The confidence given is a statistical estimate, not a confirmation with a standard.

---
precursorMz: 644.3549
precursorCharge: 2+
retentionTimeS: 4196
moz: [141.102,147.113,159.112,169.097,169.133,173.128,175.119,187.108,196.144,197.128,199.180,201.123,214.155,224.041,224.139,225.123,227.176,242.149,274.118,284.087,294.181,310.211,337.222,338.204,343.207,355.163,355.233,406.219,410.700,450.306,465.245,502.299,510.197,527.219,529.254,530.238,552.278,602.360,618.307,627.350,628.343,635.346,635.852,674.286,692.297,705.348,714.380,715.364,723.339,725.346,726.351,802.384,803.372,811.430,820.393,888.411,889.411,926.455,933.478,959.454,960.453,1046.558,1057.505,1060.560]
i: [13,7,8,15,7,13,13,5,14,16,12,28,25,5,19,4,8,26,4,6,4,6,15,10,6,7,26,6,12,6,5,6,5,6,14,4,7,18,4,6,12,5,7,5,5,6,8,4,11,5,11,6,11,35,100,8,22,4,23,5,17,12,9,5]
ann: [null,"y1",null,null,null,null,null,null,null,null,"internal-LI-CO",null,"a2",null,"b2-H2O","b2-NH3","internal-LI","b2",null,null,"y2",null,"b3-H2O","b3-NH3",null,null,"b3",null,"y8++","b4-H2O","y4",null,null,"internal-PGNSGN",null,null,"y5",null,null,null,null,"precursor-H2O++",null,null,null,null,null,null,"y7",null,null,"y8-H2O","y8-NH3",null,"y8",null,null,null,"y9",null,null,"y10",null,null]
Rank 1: QLILPGNSGNFK, 99%
PTMs: none
Formula: C58H94N16O17
Calculated mass: 1286.6983 Da
Error: -2.4 ppm
Backbone bonds with an ion: 8 of 11
Protein match: SLAIN motif family, member 2 (Slain2, G3V6A2)
Position in protein: 227-238
Organism: Rattus norvegicus

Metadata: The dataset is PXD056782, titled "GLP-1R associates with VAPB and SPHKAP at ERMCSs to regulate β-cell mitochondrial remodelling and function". Origin (species): Rattus norvegicus. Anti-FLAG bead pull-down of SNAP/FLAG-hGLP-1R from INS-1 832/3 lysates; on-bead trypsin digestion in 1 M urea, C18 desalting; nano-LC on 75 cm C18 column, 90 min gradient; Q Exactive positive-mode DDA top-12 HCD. The peptides come from proteins digested with trypsin. The instrument in this experiment was Q Exactive; ions were fragmented by HCD.